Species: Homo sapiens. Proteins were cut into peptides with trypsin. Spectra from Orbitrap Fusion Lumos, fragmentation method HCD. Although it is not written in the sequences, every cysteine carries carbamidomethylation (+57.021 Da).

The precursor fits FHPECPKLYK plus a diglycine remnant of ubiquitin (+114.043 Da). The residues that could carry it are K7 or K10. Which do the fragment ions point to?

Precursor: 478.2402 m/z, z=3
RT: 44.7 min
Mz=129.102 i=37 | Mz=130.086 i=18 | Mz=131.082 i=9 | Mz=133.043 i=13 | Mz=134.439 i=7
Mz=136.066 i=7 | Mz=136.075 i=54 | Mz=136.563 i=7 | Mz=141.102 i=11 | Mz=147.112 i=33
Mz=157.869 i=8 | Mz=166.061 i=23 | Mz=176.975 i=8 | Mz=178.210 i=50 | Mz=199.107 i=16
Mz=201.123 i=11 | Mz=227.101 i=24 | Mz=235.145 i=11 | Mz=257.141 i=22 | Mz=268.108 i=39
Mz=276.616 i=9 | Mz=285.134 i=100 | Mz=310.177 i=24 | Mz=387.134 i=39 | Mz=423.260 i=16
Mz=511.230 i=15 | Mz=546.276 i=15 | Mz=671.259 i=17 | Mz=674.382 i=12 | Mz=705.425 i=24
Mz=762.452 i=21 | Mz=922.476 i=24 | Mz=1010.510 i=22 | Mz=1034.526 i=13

Assigned site K7: FHPECPK[GG]LYK. Take y1 at 147.112, y2 at 310.177 and y3 at 423.260: this evidence fits K7 and not K10.

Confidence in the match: 99%
Peak annotations:
147.112  y1
310.177  y2
423.260  y3
762.452  y5
922.476  y6
285.134  b2
511.230  b4
671.259  b5
129.102  y1-H2O
130.086  y1-NH3
257.141  a2
199.107  PE-CO internal
227.101  PE internal
387.134  PEC internal
133.043  Imm-C(cam)
136.075  Imm-Y